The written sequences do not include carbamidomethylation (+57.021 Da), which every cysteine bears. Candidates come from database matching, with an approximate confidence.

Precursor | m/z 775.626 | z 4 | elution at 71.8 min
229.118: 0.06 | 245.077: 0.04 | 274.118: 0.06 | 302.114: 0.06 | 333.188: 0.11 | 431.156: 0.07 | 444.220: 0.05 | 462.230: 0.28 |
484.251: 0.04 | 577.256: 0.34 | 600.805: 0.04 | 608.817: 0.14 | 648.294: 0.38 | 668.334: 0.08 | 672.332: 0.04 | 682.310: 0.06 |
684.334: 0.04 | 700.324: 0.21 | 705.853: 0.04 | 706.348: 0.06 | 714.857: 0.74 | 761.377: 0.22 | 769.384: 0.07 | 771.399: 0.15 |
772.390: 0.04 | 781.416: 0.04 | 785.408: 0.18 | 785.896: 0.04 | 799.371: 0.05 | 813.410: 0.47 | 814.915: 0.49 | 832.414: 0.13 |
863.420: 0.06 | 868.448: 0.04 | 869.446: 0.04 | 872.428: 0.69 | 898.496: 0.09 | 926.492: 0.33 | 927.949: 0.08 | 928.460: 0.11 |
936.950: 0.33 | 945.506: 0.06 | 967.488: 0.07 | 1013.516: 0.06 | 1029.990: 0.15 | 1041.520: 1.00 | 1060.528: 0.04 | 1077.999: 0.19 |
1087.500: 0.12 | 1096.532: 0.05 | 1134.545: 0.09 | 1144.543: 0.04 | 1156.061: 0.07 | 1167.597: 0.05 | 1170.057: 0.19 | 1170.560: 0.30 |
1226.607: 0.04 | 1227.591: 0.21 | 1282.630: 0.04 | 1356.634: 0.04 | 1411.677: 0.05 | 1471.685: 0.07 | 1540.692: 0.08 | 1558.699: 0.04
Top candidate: (+27.99)-GELRDTILDWEDSLPDRDLALADEASR, moderate, 65%; other, very weak, 35%
Measured neutral mass: 3098.475 Da
Marked peaks: [(333.188, "y3"), (462.230, "y4"), (577.256, "y5"), (648.294, "y6"), (761.377, "y7"), (832.414, "y8"), (945.506, "y9"), (1060.528, "y10"), (608.817, "y11^2"), (714.857, "y13^2"), (771.399, "y14^2"), (814.915, "y15^2"), (872.428, "y16^2"), (936.950, "y17^2"), (1029.990, "y18^2"), (1087.500, "y19^2"), (484.251, "b4"), (700.324, "b6"), (813.410, "b7"), (926.492, "b8"), (1041.520, "b9"), (1227.591, "b10"), (1356.634, "b11"), (1558.699, "b13"), (1077.999, "b18^2"), (1134.545, "b19^2"), (1170.057, "b20^2"), (1226.607, "b21^2"), (444.220, "y4-H2O"), (1411.677, "y13-NH3"), (705.853, "y13-H2O^2"), (706.348, "y13-NH3^2"), (863.420, "y16-H2O^2"), (927.949, "y17-H2O^2"), (682.310, "b6-H2O"), (1540.692, "b13-H2O"), (672.332, "a6"), (898.496, "a8"), (229.118, "int LD"), (245.077, "int ED"), (274.118, "int DW-CO"), (302.114, "int DW"), (431.156, "int DWE"), (668.334, "int PDRDLA"), (1170.560, "b20^2 13C")]

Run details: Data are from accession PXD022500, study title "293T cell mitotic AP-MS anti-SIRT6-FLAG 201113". Species of origin: Homo sapiens. Enzyme: trypsin. The instrument in this experiment was Q Exactive HF; ions were fragmented by HCD.